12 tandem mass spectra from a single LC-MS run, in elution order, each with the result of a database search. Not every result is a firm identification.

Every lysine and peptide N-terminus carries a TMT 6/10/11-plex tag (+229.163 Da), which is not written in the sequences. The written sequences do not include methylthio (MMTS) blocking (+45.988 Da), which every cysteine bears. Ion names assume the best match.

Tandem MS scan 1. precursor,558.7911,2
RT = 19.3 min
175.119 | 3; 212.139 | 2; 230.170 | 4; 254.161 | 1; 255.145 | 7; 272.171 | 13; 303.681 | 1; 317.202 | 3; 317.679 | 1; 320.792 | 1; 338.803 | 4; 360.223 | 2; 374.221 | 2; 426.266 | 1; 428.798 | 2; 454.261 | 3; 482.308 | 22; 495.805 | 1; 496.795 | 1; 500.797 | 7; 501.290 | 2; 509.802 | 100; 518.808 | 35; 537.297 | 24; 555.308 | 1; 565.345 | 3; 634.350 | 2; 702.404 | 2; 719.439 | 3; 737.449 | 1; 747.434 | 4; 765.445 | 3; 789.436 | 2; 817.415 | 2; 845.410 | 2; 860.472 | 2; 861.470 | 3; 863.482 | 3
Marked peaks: 175.119 [y1], 230.170 [tag ion], 254.161 [y2-H2O], 255.145 [y2-NH3], 272.171 [y2], 317.202 [b1], 317.679 [b4-H3PO4 2+], 374.221 [b5-H3PO4 2+], 426.266 [a2], 454.261 [b2], 482.308 [y4], 509.802 [prec-H3PO4 2+], 537.297 [b3-H3PO4], 565.345 [y5-H3PO4], 634.350 [b4-H3PO4], 702.404 [y6-H3PO4], 747.434 [b5-H3PO4], 817.415 [a5], 845.410 [b5]
Interpretation: SHT(+79.97)PIPR (very likely)
Calculated monoisotopic mass: 1115.5691 Da
Error: -1.3 ppm
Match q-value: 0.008
Observed mass: 1115.568 Da

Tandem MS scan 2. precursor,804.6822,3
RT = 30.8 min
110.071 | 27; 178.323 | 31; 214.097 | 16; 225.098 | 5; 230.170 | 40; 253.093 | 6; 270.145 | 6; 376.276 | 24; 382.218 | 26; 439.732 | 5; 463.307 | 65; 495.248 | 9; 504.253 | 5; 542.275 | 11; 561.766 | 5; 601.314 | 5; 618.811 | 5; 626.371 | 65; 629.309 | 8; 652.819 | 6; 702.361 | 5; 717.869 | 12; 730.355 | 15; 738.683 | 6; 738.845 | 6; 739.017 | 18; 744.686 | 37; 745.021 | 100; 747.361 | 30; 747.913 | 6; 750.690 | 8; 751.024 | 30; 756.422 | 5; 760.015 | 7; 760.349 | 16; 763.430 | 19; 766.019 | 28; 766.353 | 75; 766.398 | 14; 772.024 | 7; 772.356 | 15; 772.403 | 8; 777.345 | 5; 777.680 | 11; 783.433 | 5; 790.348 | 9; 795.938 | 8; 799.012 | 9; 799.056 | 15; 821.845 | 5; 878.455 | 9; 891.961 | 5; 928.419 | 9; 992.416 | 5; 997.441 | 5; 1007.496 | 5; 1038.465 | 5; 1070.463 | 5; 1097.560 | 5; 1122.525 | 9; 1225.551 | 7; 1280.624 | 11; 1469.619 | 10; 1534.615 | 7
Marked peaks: no assignments
Interpretation: none found
Observed mass: 2411.025 Da

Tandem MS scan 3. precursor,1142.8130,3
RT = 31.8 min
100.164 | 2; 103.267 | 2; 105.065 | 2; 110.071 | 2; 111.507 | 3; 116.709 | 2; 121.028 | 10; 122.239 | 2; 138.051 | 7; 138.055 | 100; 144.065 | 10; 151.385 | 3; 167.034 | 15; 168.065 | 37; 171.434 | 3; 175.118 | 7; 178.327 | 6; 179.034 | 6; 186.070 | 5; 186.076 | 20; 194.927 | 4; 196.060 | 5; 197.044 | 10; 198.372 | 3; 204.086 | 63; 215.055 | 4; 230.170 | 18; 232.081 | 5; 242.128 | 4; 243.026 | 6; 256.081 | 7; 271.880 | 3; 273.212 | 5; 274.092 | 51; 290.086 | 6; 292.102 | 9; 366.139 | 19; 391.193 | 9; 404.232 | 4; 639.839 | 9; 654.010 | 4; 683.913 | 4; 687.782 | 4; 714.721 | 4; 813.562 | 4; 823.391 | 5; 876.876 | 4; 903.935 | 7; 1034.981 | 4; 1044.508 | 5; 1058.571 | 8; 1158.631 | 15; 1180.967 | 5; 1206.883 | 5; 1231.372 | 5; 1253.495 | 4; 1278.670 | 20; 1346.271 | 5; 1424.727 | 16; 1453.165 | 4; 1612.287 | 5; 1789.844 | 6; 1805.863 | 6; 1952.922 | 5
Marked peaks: no assignments
Interpretation: unknown
Observed mass: 3425.417 Da

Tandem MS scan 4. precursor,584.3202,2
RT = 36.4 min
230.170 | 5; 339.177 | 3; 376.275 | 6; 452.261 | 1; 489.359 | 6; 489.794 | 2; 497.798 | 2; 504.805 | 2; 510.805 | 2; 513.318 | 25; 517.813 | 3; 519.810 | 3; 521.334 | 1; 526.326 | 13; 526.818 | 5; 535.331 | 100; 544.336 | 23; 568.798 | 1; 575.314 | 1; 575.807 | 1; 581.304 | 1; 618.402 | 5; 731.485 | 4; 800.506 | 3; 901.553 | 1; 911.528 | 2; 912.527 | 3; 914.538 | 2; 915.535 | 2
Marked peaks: no assignments
Interpretation: not identified
Observed mass: 1166.626 Da

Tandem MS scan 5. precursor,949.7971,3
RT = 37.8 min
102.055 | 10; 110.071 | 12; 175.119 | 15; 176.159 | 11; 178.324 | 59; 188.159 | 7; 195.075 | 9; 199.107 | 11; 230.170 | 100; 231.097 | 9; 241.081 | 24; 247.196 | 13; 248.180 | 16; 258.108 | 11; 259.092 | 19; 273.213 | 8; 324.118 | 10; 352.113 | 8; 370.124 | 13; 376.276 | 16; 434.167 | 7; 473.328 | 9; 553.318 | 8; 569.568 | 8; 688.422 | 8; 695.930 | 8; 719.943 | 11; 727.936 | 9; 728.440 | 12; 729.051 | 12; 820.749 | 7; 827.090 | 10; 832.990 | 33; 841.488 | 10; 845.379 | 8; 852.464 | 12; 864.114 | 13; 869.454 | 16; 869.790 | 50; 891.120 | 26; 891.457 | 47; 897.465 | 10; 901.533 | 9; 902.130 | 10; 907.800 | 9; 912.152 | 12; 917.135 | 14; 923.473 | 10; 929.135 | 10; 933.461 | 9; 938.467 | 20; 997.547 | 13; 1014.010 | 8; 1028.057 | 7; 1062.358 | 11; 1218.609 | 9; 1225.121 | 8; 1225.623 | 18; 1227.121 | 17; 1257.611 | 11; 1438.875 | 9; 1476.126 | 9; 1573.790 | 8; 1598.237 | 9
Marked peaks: no assignments
Interpretation: no peptide assigned
Observed mass: 2846.369 Da

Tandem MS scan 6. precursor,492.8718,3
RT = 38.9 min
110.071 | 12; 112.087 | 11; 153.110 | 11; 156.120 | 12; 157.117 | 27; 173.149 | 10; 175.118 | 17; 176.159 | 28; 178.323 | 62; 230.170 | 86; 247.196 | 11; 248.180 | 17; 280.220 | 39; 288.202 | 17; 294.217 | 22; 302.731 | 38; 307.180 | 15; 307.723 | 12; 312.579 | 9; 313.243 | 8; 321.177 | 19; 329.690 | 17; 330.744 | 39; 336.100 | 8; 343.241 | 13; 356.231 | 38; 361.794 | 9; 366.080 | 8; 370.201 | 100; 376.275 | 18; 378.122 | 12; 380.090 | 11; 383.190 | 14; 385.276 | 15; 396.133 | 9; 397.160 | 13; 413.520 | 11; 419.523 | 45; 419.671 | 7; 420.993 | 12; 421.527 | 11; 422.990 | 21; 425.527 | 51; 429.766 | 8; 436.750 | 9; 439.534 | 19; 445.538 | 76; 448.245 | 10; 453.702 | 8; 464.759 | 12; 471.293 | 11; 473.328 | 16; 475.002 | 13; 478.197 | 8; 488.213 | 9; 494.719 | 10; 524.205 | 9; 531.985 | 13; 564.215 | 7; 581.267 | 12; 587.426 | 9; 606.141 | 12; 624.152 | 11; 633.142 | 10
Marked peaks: no assignments
Interpretation: no reliable match
Observed mass: 1475.594 Da

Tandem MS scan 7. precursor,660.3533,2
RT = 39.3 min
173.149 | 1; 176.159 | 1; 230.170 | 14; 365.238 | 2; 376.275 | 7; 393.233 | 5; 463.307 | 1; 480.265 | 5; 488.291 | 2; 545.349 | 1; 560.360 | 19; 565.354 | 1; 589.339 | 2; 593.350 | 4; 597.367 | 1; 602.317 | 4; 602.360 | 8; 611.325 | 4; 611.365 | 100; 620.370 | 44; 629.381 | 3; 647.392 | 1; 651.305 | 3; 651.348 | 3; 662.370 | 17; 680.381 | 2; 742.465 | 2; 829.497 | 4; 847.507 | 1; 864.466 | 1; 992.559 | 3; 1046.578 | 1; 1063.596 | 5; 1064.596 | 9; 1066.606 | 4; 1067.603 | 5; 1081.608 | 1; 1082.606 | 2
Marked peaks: 230.170 [tag ion], 365.238 [a1], 376.275 [y1], 393.233 [b1], 463.307 [y2], 480.265 [b2], 560.360 [y3], 565.354 [a3], 593.350 [b3], 611.365 [prec-H3PO4 2+], 629.381 [y4-H3PO4], 651.348 [prec-H2O 2+], 662.370 [b4-H3PO4], 742.465 [y5-H3PO4], 829.497 [y6-H3PO4]
Interpretation: YSLS(+79.97)PSK (very likely)
Calculated monoisotopic mass: 1318.6940 Da
Error: -1.5 ppm
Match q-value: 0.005
Observed mass: 1318.692 Da

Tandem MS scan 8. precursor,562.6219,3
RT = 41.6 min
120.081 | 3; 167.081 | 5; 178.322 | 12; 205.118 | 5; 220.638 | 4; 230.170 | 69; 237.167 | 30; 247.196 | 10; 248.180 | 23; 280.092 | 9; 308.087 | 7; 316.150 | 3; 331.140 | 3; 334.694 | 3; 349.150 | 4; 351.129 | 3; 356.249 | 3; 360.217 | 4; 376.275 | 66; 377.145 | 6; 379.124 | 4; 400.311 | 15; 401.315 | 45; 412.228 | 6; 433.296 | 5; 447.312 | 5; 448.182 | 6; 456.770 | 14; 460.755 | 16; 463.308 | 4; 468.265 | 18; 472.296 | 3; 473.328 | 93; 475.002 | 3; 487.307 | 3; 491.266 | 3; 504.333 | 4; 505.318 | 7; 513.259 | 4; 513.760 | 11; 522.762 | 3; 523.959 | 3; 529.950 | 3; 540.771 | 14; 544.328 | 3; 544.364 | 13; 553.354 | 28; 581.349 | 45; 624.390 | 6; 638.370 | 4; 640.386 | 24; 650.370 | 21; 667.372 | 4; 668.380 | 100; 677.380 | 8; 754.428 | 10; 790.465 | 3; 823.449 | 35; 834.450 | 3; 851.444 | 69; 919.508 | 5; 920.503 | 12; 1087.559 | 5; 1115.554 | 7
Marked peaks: no assignments
Interpretation: no reliable match
Observed mass: 1684.844 Da

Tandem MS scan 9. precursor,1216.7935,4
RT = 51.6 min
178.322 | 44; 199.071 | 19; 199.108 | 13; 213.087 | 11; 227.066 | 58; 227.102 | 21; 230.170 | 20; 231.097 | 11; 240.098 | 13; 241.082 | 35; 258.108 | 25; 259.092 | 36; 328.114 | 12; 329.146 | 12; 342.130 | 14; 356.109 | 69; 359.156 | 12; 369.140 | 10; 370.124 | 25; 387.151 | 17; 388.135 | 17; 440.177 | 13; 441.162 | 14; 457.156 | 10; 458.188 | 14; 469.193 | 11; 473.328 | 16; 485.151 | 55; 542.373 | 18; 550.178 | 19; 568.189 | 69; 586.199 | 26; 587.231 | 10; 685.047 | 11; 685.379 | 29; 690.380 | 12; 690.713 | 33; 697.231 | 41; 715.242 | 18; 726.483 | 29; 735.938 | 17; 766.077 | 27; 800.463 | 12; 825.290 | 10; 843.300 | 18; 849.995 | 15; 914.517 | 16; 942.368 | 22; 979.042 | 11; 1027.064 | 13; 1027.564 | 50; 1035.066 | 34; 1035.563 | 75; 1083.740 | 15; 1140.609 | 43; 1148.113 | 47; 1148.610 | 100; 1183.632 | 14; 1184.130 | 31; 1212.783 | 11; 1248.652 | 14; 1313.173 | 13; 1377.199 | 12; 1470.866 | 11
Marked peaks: no assignments
Interpretation: not identified
Observed mass: 4863.145 Da

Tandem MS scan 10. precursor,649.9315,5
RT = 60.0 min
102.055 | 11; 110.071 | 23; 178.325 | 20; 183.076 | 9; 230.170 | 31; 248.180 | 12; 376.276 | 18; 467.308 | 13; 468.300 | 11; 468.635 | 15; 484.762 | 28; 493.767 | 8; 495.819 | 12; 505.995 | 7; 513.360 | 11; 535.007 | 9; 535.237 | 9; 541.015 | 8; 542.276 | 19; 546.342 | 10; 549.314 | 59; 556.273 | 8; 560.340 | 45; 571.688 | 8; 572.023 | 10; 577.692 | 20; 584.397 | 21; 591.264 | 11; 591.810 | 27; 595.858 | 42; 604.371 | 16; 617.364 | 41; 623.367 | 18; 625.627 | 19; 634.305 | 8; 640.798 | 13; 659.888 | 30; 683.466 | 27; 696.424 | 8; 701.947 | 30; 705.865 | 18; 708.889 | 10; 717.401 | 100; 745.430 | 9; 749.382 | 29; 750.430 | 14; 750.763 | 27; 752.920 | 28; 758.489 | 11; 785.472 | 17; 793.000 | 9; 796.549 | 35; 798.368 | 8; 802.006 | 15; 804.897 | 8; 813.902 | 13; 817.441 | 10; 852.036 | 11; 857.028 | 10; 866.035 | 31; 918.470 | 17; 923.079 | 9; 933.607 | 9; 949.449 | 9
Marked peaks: no assignments
Interpretation: unknown
Observed mass: 3244.621 Da

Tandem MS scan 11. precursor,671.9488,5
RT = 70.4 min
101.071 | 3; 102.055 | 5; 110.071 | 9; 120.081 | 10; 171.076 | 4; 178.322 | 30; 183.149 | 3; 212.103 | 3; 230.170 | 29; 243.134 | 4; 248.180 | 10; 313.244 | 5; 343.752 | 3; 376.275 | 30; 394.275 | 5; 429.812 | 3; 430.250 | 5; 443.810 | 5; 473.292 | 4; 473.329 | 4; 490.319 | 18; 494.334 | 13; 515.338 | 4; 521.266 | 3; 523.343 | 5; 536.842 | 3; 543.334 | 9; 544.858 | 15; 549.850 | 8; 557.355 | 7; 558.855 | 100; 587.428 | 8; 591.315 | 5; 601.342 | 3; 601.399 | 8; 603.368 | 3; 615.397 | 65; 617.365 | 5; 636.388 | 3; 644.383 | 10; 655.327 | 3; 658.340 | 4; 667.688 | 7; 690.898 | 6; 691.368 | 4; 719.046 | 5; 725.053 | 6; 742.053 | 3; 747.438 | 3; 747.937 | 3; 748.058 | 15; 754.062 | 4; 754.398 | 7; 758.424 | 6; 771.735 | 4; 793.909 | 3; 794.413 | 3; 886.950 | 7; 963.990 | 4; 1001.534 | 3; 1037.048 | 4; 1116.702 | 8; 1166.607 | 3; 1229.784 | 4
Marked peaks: no assignments
Interpretation: unassigned
Observed mass: 3354.708 Da

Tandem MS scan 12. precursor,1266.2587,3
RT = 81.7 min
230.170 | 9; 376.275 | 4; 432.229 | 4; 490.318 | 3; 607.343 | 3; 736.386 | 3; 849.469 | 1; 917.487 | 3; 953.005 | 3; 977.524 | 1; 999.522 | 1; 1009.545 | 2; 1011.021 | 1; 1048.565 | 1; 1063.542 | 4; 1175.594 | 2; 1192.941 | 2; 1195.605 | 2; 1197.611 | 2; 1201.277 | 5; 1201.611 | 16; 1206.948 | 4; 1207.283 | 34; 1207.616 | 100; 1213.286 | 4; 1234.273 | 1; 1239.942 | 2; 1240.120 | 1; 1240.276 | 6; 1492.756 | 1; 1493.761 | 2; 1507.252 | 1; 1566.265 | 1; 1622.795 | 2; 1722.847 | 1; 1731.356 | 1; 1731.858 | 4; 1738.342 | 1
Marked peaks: 230.170 [tag ion], 376.275 [y1], 432.229 [b2], 490.318 [y2], 849.469 [y5], 917.487 [b6], 977.524 [y6], 999.522 [b15-H3PO4 2+], 1048.565 [y7]
Interpretation: SDLSRELEEIS(+79.97)ERLEEAGGATS(+79.97)AQVEMNK (toss-up) / SDLSRELEEIS(+79.97)ERLEEAGGAT(+79.97)SAQVEMNK (long shot) / SDLS(+79.97)RELEEISERLEEAGGATS(+79.97)AQVEMNK (long shot)
Observed mass: 3795.754 Da

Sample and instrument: Material from Mus musculus was analysed. Recorded for this sample: strain: C57BL/6J; material: quadriceps muscle; extract: TiO2 phosphopeptide enrichment (acetyl-lysine flow-through); sex: female; mixed groups: young, aged, aged + Corylin, pooled reference. Digest: trypsin. The mass spectrometer used for acquisition was Orbitrap Fusion Lumos.